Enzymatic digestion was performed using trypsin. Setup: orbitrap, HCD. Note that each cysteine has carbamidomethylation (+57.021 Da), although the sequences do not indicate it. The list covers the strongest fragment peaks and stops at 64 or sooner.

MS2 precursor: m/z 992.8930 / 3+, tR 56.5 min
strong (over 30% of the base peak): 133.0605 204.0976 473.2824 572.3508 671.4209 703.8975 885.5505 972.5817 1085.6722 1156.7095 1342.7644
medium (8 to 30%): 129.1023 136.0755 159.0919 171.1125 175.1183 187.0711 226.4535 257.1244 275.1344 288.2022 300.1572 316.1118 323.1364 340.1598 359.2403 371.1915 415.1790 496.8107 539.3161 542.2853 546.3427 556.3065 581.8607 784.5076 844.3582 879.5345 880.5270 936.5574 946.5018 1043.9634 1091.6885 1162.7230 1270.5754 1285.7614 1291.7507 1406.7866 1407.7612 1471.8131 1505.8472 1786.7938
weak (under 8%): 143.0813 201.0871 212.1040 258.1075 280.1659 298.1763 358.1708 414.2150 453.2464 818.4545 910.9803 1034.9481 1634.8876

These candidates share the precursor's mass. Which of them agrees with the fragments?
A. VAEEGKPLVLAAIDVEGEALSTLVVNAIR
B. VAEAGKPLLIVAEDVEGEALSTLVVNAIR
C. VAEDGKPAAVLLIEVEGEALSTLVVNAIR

Best fit: B
Counting the matched b and y ions gives 23 for A, 31 for B and 23 for C.

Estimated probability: 0.99
Peak assignments: {"y1": 175.1183, "y2": 288.2022, "y3": 359.2403, "y4": 473.2824, "y5": 572.3508, "y6": 671.4209, "y7": 784.5076, "y8": 885.5505, "y9": 972.5817, "y10": 1085.6722, "y11": 1156.7095, "y12": 1285.7614, "y13": 1342.7644, "y14": 1471.8131, "b2": 171.1125, "b3": 300.1572, "b4": 371.1915, "b6": 556.3065, "b9": 879.5345, "b10²⁺": 496.8107, "b11": 1091.6885, "b11²⁺": 546.3427, "b12": 1162.7230, "b12²⁺": 581.8607, "b13": 1291.7507, "b14": 1406.7866, "b14²⁺": 703.8975, "b15": 1505.8472, "b16": 1634.8876, "b18²⁺": 910.9803, "b19²⁺": 946.5018, "int. EG": 187.0711, "int. AE": 201.0871, "int. EAG": 258.1075, "int. AED": 316.1118, "int. VAED": 415.1790}